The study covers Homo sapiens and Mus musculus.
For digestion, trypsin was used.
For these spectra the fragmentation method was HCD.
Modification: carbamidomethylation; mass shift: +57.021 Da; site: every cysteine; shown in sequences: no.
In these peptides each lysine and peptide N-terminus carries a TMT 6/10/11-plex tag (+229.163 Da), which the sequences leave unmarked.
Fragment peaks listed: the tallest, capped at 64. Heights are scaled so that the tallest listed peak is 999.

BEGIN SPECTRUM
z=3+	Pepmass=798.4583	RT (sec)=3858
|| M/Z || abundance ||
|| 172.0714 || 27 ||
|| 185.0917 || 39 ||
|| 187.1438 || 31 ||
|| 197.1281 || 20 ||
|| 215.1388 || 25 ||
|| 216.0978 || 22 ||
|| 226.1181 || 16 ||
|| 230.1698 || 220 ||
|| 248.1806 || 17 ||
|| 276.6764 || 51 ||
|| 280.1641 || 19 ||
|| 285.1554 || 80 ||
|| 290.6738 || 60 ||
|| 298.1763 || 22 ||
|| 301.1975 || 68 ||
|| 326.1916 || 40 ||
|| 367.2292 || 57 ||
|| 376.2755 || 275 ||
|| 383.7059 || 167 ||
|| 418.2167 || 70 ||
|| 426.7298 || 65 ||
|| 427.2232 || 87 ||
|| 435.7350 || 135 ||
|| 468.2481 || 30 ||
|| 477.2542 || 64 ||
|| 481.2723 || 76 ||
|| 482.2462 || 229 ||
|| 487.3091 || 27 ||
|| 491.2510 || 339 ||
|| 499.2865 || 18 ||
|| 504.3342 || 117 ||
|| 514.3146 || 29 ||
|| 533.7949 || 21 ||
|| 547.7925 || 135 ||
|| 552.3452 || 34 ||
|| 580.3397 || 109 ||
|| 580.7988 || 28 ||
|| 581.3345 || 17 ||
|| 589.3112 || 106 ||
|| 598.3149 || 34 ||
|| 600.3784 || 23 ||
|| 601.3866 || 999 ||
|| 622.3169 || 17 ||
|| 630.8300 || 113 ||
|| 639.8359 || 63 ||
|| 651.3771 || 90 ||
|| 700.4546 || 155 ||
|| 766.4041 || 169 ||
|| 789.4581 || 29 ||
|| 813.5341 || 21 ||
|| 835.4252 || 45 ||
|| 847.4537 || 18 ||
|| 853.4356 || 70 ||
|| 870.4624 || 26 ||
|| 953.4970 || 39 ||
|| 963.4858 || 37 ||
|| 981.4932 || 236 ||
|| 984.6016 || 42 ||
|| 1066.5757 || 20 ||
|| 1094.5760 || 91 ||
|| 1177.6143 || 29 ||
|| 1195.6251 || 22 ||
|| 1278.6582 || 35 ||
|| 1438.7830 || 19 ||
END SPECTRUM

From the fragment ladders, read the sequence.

Precursor (3+) at m/z 798.4583: neutral mass 2392.353 Da.

With water plus a proton (19.018) as the starting point, the y ladder from the C-terminus reads:
y1 376.2755: +357.2577 = K(+229.16)
y2 504.3342: +128.0587 = Q
y3 601.3866: +97.0524 = P
y4 700.4546: +99.0680 = V
y5 813.5341: +113.0795 = L/I
y7 984.6016: +171.0675 = possibly G + N (order not shown)
The gap from the last y ion to the whole peptide (MH+) is 1408.76, which corresponds to an unresolved gap

b series, read from the N-terminus, starting from a proton (1.007):
b1 367.2292: +366.2219 = H with the terminal +229.16
b2 481.2723: +114.0431 = N
b3 580.3397: +99.0674 = V
b4 651.3771: +71.0374 = A
b5 766.4041: +115.0270 = D
b6 853.4356: +87.0315 = S
b7 981.4932: +128.0576 = Q
b8 1094.5760: +113.0828 = L/I
b9 1195.6251: +101.0491 = T

Given the precursor mass, the b ion at 1195.6251 and the y ion at 984.6016 break bonds that are 214.14 apart: possibly L/I + T (order not shown)

That gives HNVADSQLT[214.14 Da][171.0675 Da]LVPQK; these steps do not settle the rest. Each L may be isoleucine.

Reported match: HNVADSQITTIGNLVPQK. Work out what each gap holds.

The gap of 214.14 is TI, calculated 214.132.
The gap of 171.0675 is GN, calculated 171.064.
Total: 2392.348 Da calculated, 2392.353 Da from the precursor.

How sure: 0.99
Peak labels: 172.0714 GN internal, 187.1438 IT-CO internal, 197.1281 VP internal, 215.1388 IT internal, 216.0978 SQ internal, 226.1181 PQ internal, 230.1698 whole tag, 285.1554 NVA internal, 290.6738 b3++, 301.1975 y3++, 326.1916 b4++, 367.2292 b1, 376.2755 y1, 383.7059 b5++, 418.2167 b6-H2O++, 427.2232 b6++, 481.2723 b2, 482.2462 b7-H2O++, 487.3091 y2-NH3, 491.2510 b7++, 504.3342 y2, 547.7925 b8++, 552.3452 a3, 580.3397 b3, 589.3112 b9-H2O++, 598.3149 b9++, 601.3866 y3, 639.8359 b10-H2O++, 651.3771 b4, 700.4546 y4, 766.4041 b5, 813.5341 y5, 835.4252 b6-H2O, 847.4537 b14++, 853.4356 b6, 953.4970 a7, 963.4858 b7-H2O, 981.4932 b7, 984.6016 y7, 1094.5760 b8, 1177.6143 b9-H2O, 1195.6251 b9, 1278.6582 b10-H2O